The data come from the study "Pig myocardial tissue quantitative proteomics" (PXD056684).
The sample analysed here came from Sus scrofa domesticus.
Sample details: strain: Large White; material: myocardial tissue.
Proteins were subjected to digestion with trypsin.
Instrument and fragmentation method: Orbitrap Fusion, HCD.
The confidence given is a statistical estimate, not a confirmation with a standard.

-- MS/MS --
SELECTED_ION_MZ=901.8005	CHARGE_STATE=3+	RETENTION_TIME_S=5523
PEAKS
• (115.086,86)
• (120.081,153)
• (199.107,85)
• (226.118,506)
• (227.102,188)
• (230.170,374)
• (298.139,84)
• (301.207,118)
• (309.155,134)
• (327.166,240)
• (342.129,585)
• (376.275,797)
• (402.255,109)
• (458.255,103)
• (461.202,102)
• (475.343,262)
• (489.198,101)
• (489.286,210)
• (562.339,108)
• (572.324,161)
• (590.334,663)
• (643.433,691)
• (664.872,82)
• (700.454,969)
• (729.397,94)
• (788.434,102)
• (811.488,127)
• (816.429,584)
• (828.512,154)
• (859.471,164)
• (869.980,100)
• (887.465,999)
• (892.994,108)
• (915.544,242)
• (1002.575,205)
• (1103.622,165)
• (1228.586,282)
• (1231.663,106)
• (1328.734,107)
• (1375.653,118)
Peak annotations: 376.275 = y1; 475.343 = y2; 643.433 = y4; 700.454 = y5; 828.512 = y6; 915.544 = y7; 1002.575 = y8; 1103.622 = y9; 1328.734 = y11; 664.872 = y11 2+; 301.207 = b1; 402.255 = b2; 489.286 = b3; 590.334 = b4; 816.429 = b6; 887.465 = b7; 1228.586 = b10; 1375.653 = b11; 811.488 = y6-NH3; 729.397 = y12-H2O 2+; 572.324 = b4-H2O; 562.339 = a4; 788.434 = a6; 859.471 = a7; 199.107 = int(TP); 226.118 = int(PQ); 227.102 = int(PE); 298.139 = int(PEA); 309.155 = int(PQT-H2O); 327.166 = int(PQT); 342.129 = int(PED); 489.198 = int(PEDF); 120.081 = imm F; 230.170 = whole tag
Rank 1: (tmt)-ATSTPEAPEDFPQTSSQGPAVK(tmt)
Chance of being right: 99%
Elemental formula: C112[13C]8H189N27[15N]2O41 | Calculated mass: 2702.3805 Da | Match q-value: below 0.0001 | Measured neutral mass: 2702.380 Da | Order taken from the database: P5-E6, P8-D10, P12-Q13, P19-A20